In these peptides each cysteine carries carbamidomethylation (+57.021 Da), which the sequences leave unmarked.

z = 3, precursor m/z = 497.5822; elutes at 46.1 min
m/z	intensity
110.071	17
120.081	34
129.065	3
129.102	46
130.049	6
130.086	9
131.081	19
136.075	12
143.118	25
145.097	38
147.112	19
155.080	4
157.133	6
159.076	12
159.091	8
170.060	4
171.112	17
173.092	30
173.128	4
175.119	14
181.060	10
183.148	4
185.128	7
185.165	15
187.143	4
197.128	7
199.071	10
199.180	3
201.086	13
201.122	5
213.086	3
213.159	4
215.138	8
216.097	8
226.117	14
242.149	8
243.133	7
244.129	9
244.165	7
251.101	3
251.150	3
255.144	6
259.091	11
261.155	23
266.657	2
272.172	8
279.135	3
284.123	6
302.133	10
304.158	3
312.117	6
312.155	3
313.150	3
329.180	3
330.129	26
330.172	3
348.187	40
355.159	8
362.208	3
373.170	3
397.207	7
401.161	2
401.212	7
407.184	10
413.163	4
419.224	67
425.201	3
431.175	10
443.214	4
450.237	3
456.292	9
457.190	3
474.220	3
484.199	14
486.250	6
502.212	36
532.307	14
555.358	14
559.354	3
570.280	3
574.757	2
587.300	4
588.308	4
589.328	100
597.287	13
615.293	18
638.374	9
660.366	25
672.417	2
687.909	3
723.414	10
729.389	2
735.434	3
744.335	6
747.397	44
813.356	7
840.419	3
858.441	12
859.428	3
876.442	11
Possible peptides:
  TAEEALESAGLASNK, 99%
Modifications: none | Matched intensity: 71% | Bonds covered: 13 of 14 | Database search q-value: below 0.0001 | Protein's organism: Nasonia vitripennis | Neutral mass: 1489.725 Da | Order taken from the database: T1-A2
Explained peaks: 147.112 is y1+ | 261.155 is y2+ | 131.081 is y2++ | 348.187 is y3+ | 419.224 is y4+ | 532.307 is y5+ | 266.657 is y5++ | 589.328 is y6+ | 660.366 is y7+ | 747.397 is y8+ | 876.442 is y9+ | 397.207 is y12+++ | 173.092 is b2+ | 302.133 is b3+ | 431.175 is b4+ | 502.212 is b5+ | 615.293 is b6+ | 744.335 is b7+ | 129.102 is y1-H2O+ | 130.086 is y1-NH3+ | 244.129 is y2-NH3+ | 330.172 is y3-H2O+ | 401.212 is y4-H2O+ | 729.389 is y8-H2O+ | 155.080 is b2-H2O+ | 284.123 is b3-H2O+ | 413.163 is b4-H2O+ | 484.199 is b5-H2O+ | 597.287 is b6-H2O+ | 813.356 is b8-H2O+ | 145.097 is a2+ | 474.220 is a5+ | 587.300 is a6+ | 129.065 is int AG | 143.118 is int GL-CO | 157.133 is int AL-CO | 159.076 is int SA | 171.112 is int GL | 185.128 is int AL | 201.086 is int AE | 215.138 is int LE-CO | 216.097 is int SAG | 242.149 is int AGL | 243.133 is int LE | 259.091 is int EE | 312.117 is int AEE-H2O | 329.180 is int SAGL | 330.129 is int AEE | 443.214 is int EEAL

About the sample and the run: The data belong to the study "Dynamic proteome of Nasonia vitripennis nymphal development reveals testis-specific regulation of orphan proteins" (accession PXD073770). The sample comes from Nasonia vitripennis. Proteomic profiling of heads, legs and testes of Nasonia vitripennis males across four successive pupal stages (white, red-eyed white, bicolor, black nymph), with a focus on testis differentiation. Each tissue and stage was sampled as three independent pools of 64 wasps. Proteins were cut into peptides with trypsin. Acquisition instrument: Q Exactive HF.